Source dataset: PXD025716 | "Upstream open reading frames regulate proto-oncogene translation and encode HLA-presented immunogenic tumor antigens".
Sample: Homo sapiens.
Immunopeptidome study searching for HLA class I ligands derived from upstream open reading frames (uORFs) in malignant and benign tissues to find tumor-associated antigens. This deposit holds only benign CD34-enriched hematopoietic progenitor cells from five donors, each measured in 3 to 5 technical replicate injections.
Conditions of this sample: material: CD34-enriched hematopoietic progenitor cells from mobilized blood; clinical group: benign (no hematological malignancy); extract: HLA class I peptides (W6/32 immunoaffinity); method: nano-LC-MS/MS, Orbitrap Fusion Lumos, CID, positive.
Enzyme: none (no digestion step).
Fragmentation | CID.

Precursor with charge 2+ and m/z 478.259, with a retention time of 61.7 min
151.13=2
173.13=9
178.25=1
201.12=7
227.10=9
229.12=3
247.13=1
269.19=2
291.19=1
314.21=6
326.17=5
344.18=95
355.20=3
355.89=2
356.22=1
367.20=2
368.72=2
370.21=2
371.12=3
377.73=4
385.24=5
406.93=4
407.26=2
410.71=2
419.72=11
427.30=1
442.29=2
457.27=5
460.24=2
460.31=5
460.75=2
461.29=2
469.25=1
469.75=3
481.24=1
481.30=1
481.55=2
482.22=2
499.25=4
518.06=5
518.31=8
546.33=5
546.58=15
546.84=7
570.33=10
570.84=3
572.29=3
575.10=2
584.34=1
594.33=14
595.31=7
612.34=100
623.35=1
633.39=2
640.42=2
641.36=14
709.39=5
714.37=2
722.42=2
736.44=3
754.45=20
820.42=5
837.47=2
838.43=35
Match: QIAADIPEV, probability 99%
Calculated mass: 954.5022 Da
Share of listed intensity explained: 61%
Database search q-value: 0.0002
Neutral mass: 954.503 Da
Order not fixed by the main ion series: Q1-I2
Interpreted peaks: 247.13: y2, 344.18: y3, 457.27: y4, 572.29: y5, 714.37: y7, 499.25: b5, 612.34: b6, 709.39: b7, 838.43: b8, 229.12: y2-18, 326.17: y3-18, 367.20: b4-17, 481.24: b5-18, 482.22: b5-17, 594.33: b6-18, 595.31: b6-17, 820.42: b8-18, 584.34: a6, 469.25: precursor-18(2+), 227.10: internal-PE